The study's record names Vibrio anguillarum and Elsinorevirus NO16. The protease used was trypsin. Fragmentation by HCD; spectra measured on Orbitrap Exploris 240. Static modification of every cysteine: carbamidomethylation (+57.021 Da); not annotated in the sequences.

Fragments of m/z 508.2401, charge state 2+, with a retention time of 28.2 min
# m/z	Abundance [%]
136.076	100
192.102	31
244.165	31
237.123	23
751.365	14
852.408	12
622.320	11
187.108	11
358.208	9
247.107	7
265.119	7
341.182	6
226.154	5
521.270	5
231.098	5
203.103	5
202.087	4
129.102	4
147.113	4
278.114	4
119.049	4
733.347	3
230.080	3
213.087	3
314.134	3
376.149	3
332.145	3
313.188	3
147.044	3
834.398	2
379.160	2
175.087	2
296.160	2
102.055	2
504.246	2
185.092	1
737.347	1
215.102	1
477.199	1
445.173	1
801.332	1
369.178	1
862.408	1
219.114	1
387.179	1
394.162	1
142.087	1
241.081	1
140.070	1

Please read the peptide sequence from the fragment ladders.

Converting the precursor at m/z 508.2401 (2+) to neutral mass gives 1014.466 Da.

Stepping through the y ions from the C-terminus, beginning from water plus a proton (19.018):
y1 147.113: +128.095 = K
y2 244.165: +97.052 = P
y3 358.208: +114.043 = N
y4 521.270: +163.062 = Y
y5 622.320: +101.050 = T
y6 751.365: +129.045 = E
y7 852.408: +101.043 = T
The whole peptide (MH+) lies 163.06 above the last y ion, matching Y

Starting from a proton (1.007), the b series reads from the N-terminus:
b2 265.119: +264.112 = a gap consistent with T + Y
b3 394.162: +129.043 = E

The sequence assigned to this spectrum is YTETYNPK, and its computed mass is 1014.466 Da.

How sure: secure, 99%
Ions assigned:
102.055  imm. E
129.102  y1-H2O
136.076  imm. Y
147.113  y1
203.103  internal TE-CO
213.087  internal TE-H2O
226.154  y2-H2O
231.098  internal TE
237.123  a2
244.165  y2
247.107  b2-H2O
265.119  b2
278.114  internal YN
314.134  internal TET-H2O
332.145  internal TET
341.182  y3-NH3
358.208  y3
376.149  b3-H2O
379.160  internal TYN
394.162  b3
477.199  b4-H2O
504.246  y4-NH3
521.270  y4
622.320  y5
733.347  y6-H2O
751.365  y6
834.398  y7-H2O
852.408  y7